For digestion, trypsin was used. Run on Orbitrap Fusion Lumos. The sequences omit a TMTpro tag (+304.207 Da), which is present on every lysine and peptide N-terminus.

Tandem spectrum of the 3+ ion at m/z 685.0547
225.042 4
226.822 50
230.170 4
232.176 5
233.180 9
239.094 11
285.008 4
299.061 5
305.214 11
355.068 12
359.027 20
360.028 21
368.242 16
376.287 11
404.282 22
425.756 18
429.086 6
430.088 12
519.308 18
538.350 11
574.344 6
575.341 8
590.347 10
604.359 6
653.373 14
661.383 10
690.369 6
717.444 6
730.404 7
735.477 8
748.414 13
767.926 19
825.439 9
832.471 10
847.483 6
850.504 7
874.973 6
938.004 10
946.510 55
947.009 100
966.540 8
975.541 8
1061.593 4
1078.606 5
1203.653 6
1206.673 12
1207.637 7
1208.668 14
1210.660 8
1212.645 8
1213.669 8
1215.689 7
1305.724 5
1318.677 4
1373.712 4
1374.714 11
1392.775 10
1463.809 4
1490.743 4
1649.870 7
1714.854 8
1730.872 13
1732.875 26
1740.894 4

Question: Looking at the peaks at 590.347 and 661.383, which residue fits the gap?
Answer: The gap comes to 71.036. The residue that fits is alanine (A), residue mass 71.037.

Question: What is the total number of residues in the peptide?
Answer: 13 residues in total.

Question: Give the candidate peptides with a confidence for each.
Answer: VDAASVQLDDKQR
Estimated confidence: 0.99

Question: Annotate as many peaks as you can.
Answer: 305.214 tag ion | 368.242 y3^2+ | 376.287 a1 | 404.282 b1 | 425.756 y4^2+ | 519.308 b2 | 590.347 b3 | 653.373 y8^2+ | 661.383 b4 | 730.404 b5-H2O | 735.477 y3 | 748.414 b5 | 767.926 y11^2+ | 825.439 y12^2+ | 847.483 b6 | 850.504 y4 | 975.541 b7 | 1061.593 y6-NH3 | 1078.606 y6 | 1203.653 b9 | 1206.673 y7 | 1318.677 b10 | 1392.775 y9 | 1463.809 y10 | 1649.870 y12

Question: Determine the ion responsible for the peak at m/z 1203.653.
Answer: Ion b9 is the peak at m/z 1203.653: the first 9 residues (VDAASVQLD), charge 1+.